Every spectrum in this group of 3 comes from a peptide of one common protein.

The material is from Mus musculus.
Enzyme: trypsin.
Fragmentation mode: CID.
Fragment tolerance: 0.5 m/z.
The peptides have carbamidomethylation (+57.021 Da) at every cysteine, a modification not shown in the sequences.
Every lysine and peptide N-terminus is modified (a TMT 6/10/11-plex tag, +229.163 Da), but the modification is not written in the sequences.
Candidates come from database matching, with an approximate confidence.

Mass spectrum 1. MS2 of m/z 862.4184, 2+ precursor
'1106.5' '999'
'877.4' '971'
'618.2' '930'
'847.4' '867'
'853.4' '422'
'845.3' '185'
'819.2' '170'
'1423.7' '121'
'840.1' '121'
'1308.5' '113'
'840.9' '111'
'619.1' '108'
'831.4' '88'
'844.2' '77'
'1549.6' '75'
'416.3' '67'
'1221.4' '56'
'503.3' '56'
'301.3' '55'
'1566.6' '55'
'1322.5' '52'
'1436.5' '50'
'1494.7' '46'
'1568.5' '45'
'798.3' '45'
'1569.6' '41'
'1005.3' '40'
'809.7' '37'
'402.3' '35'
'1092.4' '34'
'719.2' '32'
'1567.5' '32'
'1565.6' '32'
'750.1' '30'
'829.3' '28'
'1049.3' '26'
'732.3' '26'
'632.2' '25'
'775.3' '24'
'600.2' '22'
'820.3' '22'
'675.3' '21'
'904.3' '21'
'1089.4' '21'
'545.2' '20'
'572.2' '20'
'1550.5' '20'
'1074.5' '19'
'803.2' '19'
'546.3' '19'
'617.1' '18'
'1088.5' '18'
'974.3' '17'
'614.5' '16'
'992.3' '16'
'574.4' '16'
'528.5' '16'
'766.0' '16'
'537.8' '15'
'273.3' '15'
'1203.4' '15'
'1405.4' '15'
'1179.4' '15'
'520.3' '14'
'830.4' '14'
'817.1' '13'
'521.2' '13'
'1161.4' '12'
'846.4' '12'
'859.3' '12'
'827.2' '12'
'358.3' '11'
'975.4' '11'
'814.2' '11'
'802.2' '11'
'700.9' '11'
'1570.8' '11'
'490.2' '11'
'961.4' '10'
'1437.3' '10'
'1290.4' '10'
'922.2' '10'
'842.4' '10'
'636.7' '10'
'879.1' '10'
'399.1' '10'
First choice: ATTDGGDGTSSEQIR
Estimated probability: 0.99
Fragment matches: 301.3 b1 | 402.3 b2 | 416.3 y3 | 503.3 b3 | 545.2 y4 | 600.2 b4-H2O | 618.2 b4 | 619.1 b4 isotope | 632.2 y5 | 675.3 b5 | 719.2 y6 | 732.3 b6 | 829.3 b7-H2O | 830.4 b7-H2O isotope | 847.4 b7 | 853.4 parent-H2O^2+ | 877.4 y8 | 904.3 b8 | 1005.3 b9 | 1049.3 y10 | 1089.4 y11-NH3 | 1092.4 b10 | 1106.5 y11 | 1221.4 y12 | 1308.5 b12 | 1322.5 y13 | 1423.7 y14 | 1436.5 b13 | 1437.3 b13 isotope | 1549.6 b14 | 1550.5 b14 isotope

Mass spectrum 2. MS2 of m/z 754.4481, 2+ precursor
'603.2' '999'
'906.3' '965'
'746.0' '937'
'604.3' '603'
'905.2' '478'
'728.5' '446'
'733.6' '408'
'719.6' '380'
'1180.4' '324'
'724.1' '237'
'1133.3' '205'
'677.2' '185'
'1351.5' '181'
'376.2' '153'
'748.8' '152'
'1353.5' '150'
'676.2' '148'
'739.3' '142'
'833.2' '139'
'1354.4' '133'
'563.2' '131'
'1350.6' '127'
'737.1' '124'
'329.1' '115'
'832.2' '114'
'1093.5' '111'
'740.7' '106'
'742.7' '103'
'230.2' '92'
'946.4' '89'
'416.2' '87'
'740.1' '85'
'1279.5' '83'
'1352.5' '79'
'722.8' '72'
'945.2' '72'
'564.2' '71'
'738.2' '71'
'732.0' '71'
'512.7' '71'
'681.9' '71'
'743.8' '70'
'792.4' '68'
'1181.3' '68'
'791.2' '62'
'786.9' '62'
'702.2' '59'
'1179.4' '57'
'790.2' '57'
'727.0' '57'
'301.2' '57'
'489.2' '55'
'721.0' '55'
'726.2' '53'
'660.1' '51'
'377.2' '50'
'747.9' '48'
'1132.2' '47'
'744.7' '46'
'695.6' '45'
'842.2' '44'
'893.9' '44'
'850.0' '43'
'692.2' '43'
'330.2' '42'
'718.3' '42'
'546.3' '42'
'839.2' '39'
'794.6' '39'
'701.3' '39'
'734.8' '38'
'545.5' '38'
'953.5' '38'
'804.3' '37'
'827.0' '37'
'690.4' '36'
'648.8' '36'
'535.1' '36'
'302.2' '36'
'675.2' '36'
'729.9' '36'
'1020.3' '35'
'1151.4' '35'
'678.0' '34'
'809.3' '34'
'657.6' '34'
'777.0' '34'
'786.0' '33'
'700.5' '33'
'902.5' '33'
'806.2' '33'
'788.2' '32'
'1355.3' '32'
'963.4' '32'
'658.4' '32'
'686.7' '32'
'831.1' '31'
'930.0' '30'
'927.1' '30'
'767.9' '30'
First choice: VSFLNDGGLK
Estimated probability: 0.99
Fragment matches: 301.2 a1 | 329.1 b1 | 376.2 y1 | 377.2 y1 isotope | 416.2 b2 | 489.2 y2 | 535.1 a3 | 546.3 y3 | 563.2 b3 | 603.2 y4 | 676.2 b4 | 701.3 y5-NH3 | 718.3 y5 | 790.2 b5 | 832.2 y6 | 905.2 b6 | 1179.4 y9

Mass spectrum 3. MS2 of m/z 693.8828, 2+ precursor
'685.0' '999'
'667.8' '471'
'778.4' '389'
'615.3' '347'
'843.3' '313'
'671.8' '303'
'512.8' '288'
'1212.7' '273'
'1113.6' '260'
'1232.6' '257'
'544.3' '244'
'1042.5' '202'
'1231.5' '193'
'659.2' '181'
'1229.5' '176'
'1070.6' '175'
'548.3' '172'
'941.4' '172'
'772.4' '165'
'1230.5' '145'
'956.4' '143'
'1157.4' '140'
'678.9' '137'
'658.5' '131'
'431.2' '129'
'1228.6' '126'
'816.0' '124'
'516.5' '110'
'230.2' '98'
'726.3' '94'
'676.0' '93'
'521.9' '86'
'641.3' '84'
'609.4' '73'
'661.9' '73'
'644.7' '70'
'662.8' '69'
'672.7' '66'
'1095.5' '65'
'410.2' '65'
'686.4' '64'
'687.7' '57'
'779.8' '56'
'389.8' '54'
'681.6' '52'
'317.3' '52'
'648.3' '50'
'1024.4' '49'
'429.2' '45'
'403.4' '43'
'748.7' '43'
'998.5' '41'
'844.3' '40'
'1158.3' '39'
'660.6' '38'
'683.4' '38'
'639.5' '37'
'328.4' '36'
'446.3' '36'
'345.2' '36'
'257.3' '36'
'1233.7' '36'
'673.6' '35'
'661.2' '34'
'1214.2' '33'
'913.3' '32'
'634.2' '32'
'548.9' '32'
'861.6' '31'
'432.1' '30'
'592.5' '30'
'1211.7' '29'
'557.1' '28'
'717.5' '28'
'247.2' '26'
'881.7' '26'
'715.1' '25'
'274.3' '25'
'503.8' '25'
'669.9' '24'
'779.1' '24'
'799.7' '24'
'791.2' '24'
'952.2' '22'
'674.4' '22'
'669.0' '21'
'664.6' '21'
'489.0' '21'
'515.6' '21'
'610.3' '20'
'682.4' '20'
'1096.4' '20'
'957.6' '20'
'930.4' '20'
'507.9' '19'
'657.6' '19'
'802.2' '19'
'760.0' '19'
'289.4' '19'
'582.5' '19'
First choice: SNLAYYTAVR
Estimated probability: 0.99
Fragment matches: 345.2 y3 | 429.2 y4-NH3 | 431.2 b2 | 432.1 b2 isotope | 446.3 y4 | 544.3 b3 | 615.3 b4 | 685.0 parent-H2O^2+ | 772.4 y6 | 778.4 b5 | 843.3 y7 | 844.3 y7 isotope | 941.4 b6 | 956.4 y8 | 957.6 y8 isotope | 1042.5 b7 | 1070.6 y9 | 1095.5 b8-H2O | 1096.4 b8-H2O isotope | 1113.6 b8 | 1212.7 b9

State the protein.
Contactin-3 (Cntn3, Q07409).

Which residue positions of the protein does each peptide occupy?
VSFLNDGGLK (456-465), SNLAYYTAVR (871-880), ATTDGGDGTSSEQIR (976-990).

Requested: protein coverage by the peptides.
That is 35 of 1028 residues, so 3%.